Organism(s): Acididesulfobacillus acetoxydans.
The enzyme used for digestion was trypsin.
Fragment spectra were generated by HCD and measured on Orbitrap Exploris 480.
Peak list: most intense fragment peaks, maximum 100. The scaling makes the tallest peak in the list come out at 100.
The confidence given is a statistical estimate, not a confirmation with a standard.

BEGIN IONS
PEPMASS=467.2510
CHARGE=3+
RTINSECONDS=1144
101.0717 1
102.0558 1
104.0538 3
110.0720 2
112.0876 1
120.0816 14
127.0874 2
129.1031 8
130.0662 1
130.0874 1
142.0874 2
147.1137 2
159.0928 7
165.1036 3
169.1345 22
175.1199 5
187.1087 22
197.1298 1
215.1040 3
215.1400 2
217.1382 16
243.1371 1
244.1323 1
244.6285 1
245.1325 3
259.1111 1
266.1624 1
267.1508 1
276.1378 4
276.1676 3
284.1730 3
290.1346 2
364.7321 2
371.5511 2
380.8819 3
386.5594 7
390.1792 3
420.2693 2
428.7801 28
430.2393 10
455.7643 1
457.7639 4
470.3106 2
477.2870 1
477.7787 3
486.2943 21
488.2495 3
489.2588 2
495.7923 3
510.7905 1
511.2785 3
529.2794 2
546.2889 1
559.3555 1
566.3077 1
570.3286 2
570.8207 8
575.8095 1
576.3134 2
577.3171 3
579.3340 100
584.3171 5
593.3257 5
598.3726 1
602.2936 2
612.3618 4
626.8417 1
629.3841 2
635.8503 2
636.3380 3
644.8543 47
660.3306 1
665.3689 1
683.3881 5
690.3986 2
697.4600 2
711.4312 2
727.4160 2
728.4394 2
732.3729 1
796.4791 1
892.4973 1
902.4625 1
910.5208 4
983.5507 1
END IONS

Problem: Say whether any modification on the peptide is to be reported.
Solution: No, none.

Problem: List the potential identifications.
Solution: DVFQNIVGKDHK
Certainty: confident, 99%

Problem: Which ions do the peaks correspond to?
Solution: 101.0717 = immonium Q; 110.0720 = immonium H; 120.0816 = immonium F; 129.1031 = y1-18; 130.0874 = y1-17; 147.1137 = y1; 187.1087 = a2; 215.1040 = b2; 266.1624 = y2-18; 267.1508 = y2-17; 284.1730 = y2; 455.7643 = y8^2+; 510.7905 = y9-18^2+; 511.2785 = y9-17^2+; 566.3077 = y5-18; 584.3171 = y5; 593.3257 = y10^2+; 665.3689 = y6-18; 683.3881 = y6; 796.4791 = y7; 892.4973 = y8-18; 910.5208 = y8

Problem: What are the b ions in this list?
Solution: b2.

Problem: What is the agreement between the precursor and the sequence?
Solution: Referenced to the computed m/z of 467.2491, the error is +4.0 ppm.

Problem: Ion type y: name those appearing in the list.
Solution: y1, y2, y5, y6, y7, y8 and y10.

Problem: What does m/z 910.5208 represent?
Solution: m/z 910.5208 is identified as y8, representing the last 8 residues (NIVGKDHK), charge 1+.